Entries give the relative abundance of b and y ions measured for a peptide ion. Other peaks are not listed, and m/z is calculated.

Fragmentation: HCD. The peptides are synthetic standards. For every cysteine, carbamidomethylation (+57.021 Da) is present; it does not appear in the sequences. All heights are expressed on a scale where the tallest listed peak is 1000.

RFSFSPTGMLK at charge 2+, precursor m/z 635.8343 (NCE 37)
147.11  700 y1;
260.20  390 y2;
304.18  20 b2;
313.16  20 b5^2;
391.24  50 y3;
412.21  30 b7^2;
440.72  30 b8^2;
448.26  90 y4;
484.25  30 y9^2;
538.28  110 b4;
549.31  30 y5;
625.31  490 b5;
646.36  70 y6;
733.39  30 y7;
823.41  70 b7;
880.43  1000 b8;
1011.47  600 b9;
1114.56  20 y10;
1124.56  100 b10

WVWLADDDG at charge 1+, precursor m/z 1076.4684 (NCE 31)
191.07  60 y2;
286.15  1000 b2;
421.12  50 y4;
472.23  600 b3;
492.16  140 y5;
585.32  240 b4;
605.24  90 y6;
656.36  70 b5;
791.32  130 y7

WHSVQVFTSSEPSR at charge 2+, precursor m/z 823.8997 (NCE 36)
175.12  150 y1;
324.15  1000 b2;
359.20  350 y3;
411.18  200 b3;
488.25  20 y4;
510.25  40 b4;
575.28  40 y5;
638.30  40 b5;
662.31  100 y6;
730.86  70 y13^2;
737.37  40 b6;
763.36  160 y7;
910.43  400 y8;
1009.49  300 y9;
1137.55  310 y10;
1236.62  290 y11;
1323.65  720 y12

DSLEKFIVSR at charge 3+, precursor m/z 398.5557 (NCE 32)
175.12  610 y1;
181.11  40 y3^2;
203.07  140 b2;
237.66  20 y4^2;
262.15  460 y2;
316.15  40 b3;
361.22  1000 y3;
375.24  190 y6^2;
439.76  50 y7^2;
445.19  70 b4;
474.30  460 y4;
496.30  50 y8^2;
539.82  30 y9^2;
621.37  650 y5;
720.36  160 b6;
749.47  180 y6;
878.51  70 y7

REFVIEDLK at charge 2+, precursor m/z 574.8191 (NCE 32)
147.11  260 y1;
260.20  440 y2;
286.15  10 b2;
375.22  50 y3;
387.71  10 b6^2;
433.22  10 b3;
504.27  30 y4;
532.29  90 b4;
645.37  110 b5;
774.41  100 b6;
889.44  1000 b7;
1002.53  130 b8

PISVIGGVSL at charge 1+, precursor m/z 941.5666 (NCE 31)
211.14  300 b2;
219.13  90 y2;
298.18  610 b3;
318.20  20 y3;
397.24  1000 b4;
432.25  30 y5;
510.33  340 b5;
545.33  130 y6;
567.35  60 b6;
624.37  190 b7;
644.40  20 y7;
723.44  200 b8;
731.43  30 y8;
810.47  60 b9

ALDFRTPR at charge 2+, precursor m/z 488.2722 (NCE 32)
175.12  50 y1;
185.13  60 b2;
265.16  10 y4^2;
272.17  40 y2;
300.16  40 b3;
338.70  1000 y5^2;
373.22  40 y3;
396.21  50 y6^2;
452.75  20 y7^2;
603.32  20 b5;
676.39  10 y5;
704.37  10 b6;
791.42  10 y6

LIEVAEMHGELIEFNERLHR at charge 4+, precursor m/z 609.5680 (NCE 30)
175.12  221 y1;
227.18  384 b2;
291.19  23 y4^2;
356.22  93 b3;
486.26  93 y7^2;
550.62  279 y13^3;
594.30  151 y14^3;
607.33  58 y9^2;
637.32  116 y15^3;
661.00  628 y16^3;
663.87  128 y10^2;
694.02  500 y17^3;
728.39  70 y11^2;
737.03  1000 y18^3;
756.90  826 y12^2;
774.73  151 y19^3;
825.43  686 y13^2;
890.95  395 y14^2;
955.47  256 y15^2;
990.99  442 y16^2;
1040.52  23 y17^2